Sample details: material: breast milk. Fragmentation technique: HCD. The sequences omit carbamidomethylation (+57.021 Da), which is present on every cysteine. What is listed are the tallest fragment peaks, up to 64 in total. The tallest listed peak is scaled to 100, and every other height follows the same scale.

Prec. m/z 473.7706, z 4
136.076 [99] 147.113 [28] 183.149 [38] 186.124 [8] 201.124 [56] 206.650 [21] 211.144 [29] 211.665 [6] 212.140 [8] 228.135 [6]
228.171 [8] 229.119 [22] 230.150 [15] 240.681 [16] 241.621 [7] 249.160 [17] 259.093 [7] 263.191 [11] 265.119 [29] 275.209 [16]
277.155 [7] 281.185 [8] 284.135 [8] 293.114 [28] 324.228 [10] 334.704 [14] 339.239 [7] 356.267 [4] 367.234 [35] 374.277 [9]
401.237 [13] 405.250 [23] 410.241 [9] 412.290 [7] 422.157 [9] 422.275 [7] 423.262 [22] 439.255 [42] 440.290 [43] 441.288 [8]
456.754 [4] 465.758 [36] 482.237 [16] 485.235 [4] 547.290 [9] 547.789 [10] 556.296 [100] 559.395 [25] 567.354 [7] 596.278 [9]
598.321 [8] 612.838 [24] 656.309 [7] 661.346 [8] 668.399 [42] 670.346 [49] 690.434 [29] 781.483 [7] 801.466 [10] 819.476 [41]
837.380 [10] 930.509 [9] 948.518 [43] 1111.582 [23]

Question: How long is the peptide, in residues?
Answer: 16 residues long.

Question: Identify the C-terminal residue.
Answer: Lysine, symbol K.

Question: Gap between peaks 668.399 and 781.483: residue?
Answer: Gap: 113.084 | Match: leucine or isoleucine (L/I) | Residue mass: 113.084

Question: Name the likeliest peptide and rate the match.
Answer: TKPIIDLYEEMGKVKK
Probability: 99%

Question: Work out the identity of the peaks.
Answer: y1 147.113, y2 275.209, y3 374.277, y5 559.395, y6 690.434, y7 819.476, y7^2 410.241, y8 948.518, y9 1111.582, y9^2 556.296, y10^2 612.838, y11^2 670.346, b2 230.150, b4 440.290, b6 668.399, b6^2 334.704, b7 781.483, y3-H2O 356.267, y7-H2O 801.466, y7-H2O^2 401.237, y8-H2O 930.509, y8-H2O^2 465.758, y9-H2O^2 547.290, y11-H2O^2 661.346, b2-H2O 212.140, b4-H2O 422.275, b4-NH3 423.262, a4 412.290, internal-PI-CO 183.149, internal-GK 186.124, internal-ID-CO 201.124, internal-PI 211.144, internal-KV 228.171, internal-ID 229.119, internal-LY-CO 249.160, internal-EE 259.093, internal-YE-CO 265.119, internal-LY 277.155, internal-YE 293.114, internal-PII 324.228, internal-KPI 339.239, internal-YEE 422.157, internal-PIID 439.255, immonium Y 136.076, y9-H2O^2 M+1 547.789

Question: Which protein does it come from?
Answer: UMP-CMP kinase (CMPK1, P30085), residues 159 to 174.

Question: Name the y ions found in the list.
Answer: y1, y2, y3, y5, y6, y7, y8, y9, y10 and y11.